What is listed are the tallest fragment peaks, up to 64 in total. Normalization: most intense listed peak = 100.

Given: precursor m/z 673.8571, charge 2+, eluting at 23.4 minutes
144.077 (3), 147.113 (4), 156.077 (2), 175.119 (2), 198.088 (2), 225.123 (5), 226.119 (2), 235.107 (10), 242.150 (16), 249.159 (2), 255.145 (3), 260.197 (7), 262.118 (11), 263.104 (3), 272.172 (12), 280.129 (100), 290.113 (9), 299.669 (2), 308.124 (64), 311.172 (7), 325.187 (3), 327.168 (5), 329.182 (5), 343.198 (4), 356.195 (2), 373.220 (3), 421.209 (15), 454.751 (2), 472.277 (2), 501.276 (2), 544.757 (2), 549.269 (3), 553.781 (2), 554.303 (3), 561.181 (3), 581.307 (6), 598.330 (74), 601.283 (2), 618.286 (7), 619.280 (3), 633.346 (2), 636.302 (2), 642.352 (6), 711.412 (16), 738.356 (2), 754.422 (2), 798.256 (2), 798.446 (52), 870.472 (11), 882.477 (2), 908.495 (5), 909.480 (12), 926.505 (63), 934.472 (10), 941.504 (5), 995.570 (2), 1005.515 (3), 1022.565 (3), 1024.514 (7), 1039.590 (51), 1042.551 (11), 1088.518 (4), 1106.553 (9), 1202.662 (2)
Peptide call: [+57.0215]-SYIQSLPQTPR 0.85
Chemical formula: C59H95N17O19
Calculated mass: 1345.6990 Da
Precursor mass error: +0.5 ppm
Cleavages seen: 10 of 10
Source protein: Mitogen-activated protein kinase 13 (MAPK13, O15264)
Organism: Homo sapiens
Precursor neutral mass: 1345.700 Da
Labelled peaks:
y1: 175.12
int. PQ: 226.12
int. IQ: 242.15
y2-NH3: 255.15
y2: 272.17
a2: 280.13
b2-H2O: 290.11
y5++: 299.67
b2: 308.12
int. IQS-H2O: 311.17
int. PQT: 327.17
int. IQS: 329.18
y3-NH3: 356.20
y3: 373.22
b3: 421.21
y8-H2O++: 454.75
y4: 501.28
b4: 549.27
y5-NH3: 581.31
y5: 598.33
b5-H2O: 618.29
b5: 636.30
y6: 711.41
y7: 798.45
y8-H2O: 908.50
y8-NH3: 909.48
y8: 926.51
y9-NH3: 1022.57
y9: 1039.59
y10: 1202.66

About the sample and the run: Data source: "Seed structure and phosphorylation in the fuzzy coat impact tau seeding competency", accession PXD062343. Material from Homo sapiens was analysed. Sample conditions: treatment: GSK3 beta + SAPK4 (MAPK13) + CK1 delta kinases. Proteins were cut into peptides with trypsin. Instrument: Orbitrap Exploris 480, HCD.